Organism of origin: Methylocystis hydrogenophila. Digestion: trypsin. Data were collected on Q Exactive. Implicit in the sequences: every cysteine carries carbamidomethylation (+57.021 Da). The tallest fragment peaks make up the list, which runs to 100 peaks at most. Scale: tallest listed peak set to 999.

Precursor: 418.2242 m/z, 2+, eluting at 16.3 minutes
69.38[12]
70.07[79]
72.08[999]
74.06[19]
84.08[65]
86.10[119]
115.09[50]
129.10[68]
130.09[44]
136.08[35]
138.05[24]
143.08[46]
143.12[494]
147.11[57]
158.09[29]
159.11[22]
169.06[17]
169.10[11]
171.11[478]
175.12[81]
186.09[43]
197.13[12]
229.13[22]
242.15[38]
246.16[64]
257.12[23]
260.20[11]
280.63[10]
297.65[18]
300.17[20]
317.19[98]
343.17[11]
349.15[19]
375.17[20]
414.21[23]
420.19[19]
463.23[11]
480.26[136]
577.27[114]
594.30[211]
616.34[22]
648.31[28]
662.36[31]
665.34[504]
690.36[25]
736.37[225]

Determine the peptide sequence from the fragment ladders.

The precursor ion at m/z 418.2242 carries charge 2+, so its neutral mass is 834.434 Da.

For the y series, read from the C-terminus and start from water plus a proton (19.018):
y1 175.12: +156.10 = R
y2 246.16: +71.04 = A
y3 317.19: +71.03 = A
y4 480.26: +163.07 = Y
y5 594.30: +114.04 = N
y6 665.34: +71.04 = A
y7 736.37: +71.03 = A
Step from the last y ion to MH+: 99.07 = V

b ladder as read from the N-terminus, with a proton (1.007) as the base:
b2 171.11: +170.10 = a gap (could be A + V, or G + L/I, in either order)
b3 242.15: +71.04 = A

Matched to VAANYAAR, 834.435 Da calc.

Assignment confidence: 99%
Fragment assignments: 175.12 y1, 246.16 y2, 317.19 y3, 480.26 y4, 594.30 y5, 297.65 y5^2, 665.34 y6, 736.37 y7, 171.11 b2, 242.15 b3, 158.09 y1-NH3, 229.13 y2-NH3, 300.17 y3-NH3, 463.23 y4-NH3, 577.27 y5-NH3, 648.31 y6-NH3, 143.12 a2, 115.09 int. AA-CO, 143.08 int. AA, 186.09 int. AN, 257.12 int. AAN, 349.15 int. ANY, 420.19 int. AANY, 72.08 imm. V, 136.08 imm. Y